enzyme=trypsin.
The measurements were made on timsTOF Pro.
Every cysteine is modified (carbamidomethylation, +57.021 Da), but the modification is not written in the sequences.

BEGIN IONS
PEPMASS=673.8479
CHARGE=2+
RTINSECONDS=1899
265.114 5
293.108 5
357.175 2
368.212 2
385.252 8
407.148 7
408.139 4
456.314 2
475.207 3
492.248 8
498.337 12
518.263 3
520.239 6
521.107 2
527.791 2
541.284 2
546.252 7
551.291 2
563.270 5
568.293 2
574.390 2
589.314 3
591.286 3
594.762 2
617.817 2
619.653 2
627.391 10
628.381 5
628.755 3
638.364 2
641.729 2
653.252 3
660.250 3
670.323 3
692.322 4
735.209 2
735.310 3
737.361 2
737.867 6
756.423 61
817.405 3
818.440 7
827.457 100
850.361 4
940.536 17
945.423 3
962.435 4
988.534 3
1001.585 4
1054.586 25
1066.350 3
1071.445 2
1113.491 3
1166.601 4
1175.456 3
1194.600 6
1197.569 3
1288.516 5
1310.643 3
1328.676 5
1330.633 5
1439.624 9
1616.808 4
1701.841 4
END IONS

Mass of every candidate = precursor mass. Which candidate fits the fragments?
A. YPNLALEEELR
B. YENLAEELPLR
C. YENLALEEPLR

YENLAEELPLR, option B. Counting the matched b and y ions gives 0 for A, 13 for B and 11 for C.

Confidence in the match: 99%
Labelled peaks:
265.114,a2
293.108,b2
357.175,int. ENL
385.252,y3
407.148,b3
498.337,y4
520.239,b4
527.791,y9(2+)
591.286,b5
627.391,y5
756.423,y6
827.457,y7
940.536,y8
945.423,b8-NH3
962.435,b8
1054.586,y9
1166.601,y10-NH3